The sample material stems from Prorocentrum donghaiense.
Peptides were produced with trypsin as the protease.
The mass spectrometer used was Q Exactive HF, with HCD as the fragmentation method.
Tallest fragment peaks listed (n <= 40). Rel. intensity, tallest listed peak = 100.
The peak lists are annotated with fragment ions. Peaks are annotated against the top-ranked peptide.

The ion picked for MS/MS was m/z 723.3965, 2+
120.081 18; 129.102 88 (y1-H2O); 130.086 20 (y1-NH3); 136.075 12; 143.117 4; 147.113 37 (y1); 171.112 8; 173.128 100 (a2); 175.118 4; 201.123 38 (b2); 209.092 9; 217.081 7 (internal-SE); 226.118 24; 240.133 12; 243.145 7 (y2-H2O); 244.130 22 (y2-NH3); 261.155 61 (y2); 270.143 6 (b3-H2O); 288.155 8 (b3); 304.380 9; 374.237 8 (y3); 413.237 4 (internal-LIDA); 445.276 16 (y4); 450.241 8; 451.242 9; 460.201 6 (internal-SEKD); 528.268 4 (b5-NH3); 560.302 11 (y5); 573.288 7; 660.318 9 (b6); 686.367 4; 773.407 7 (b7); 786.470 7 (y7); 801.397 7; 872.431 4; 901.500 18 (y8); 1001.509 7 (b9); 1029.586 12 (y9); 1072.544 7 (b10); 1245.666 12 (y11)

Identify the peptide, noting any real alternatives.
SISEKDLIDAINK, probability 99%